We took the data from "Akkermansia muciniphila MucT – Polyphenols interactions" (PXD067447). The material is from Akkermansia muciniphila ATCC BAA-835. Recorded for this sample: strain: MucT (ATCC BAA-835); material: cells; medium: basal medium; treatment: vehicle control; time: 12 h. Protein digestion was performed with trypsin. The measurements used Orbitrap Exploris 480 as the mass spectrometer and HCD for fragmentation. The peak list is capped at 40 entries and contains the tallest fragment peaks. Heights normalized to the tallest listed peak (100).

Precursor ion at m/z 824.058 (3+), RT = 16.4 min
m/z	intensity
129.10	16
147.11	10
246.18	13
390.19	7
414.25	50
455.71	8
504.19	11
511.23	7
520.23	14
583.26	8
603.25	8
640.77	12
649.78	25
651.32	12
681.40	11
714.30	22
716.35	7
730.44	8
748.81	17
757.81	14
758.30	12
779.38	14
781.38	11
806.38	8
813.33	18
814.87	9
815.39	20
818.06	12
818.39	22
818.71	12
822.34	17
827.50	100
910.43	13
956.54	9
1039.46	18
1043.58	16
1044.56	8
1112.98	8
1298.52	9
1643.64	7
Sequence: EHRLDQMESGDESEPGGLKEVK
Assignment confidence: 98%
Formula: C101H164N30O40S; Calculated monoisotopic mass: 2469.1442 Da; Share of listed intensity explained: 82%; Measured neutral mass: 2469.152 Da
Ions assigned:
  147.11 y1
  246.18 y2
  730.44 y7
  827.50 y8
  414.25 y8 2+
  956.54 y9
  1043.58 y10
  716.35 y14 2+
  651.32 b5
  779.38 b6
  390.19 b6 2+
  910.43 b7
  455.71 b7 2+
  1039.46 b8
  520.23 b8 2+
  1298.52 b11
  649.78 b11 2+
  714.30 b12 2+
  757.81 b13 2+
  1643.64 b14
  822.34 b14 2+
  1112.98 b20 2+
  129.10 y1-H2O
  511.23 b8-H2O 2+
  583.26 b10-H2O 2+
  640.77 b11-H2O 2+
  748.81 b13-H2O 2+
  813.33 b14-H2O 2+
  818.06 prec-H2O 3+
  818.39 prec-NH3 3+